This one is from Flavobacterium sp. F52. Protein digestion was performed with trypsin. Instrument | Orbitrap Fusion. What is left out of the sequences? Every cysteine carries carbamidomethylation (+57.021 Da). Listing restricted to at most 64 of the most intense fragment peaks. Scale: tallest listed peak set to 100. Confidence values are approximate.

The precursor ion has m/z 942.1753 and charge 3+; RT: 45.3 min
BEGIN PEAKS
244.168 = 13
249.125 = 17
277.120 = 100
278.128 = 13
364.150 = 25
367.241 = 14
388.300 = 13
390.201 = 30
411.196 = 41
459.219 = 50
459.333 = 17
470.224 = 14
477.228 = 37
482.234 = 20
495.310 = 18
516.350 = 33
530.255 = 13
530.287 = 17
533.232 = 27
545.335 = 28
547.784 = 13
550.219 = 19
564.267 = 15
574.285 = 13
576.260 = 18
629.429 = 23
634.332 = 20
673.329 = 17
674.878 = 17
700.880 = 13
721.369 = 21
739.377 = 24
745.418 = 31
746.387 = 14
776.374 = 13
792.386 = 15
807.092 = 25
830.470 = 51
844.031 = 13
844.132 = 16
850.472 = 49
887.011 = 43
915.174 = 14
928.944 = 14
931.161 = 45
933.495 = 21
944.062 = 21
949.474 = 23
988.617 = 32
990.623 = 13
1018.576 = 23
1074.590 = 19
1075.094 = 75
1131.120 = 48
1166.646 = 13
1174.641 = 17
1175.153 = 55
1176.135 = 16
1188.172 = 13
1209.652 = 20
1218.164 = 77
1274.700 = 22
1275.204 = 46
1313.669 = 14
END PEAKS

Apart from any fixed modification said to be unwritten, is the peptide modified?
Yes, the peptide has oxidation on M8.

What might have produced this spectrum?
FEISSLDM[+15.9949]IIGIAASGNTPYVLGALKK [0.99]

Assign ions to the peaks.
- 459.333: y4
- 516.350: y5
- 629.429: y6
- 988.617: y9
- 545.335: y10++
- 745.418: y15++
- 830.470: y17++
- 887.011: y18++
- 1074.590: y21++
- 1131.120: y22++
- 1174.641: y23++
- 1218.164: y24++
- 1274.700: y25++
- 277.120: b2
- 390.201: b3
- 477.228: b4
- 564.267: b5
- 792.386: b7
- 1209.652: y24-NH3++
- 459.219: b4-H2O
- 249.125: a2
- 1275.204: y25++ isotope

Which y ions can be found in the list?
y4, y5, y6, y9, y10, y15, y17, y18, y21, y22, y23, y24 and y25.

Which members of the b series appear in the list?
b2, b3, b4, b5 and b7.

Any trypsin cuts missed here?
Yes; the enzyme missed 1, after K26.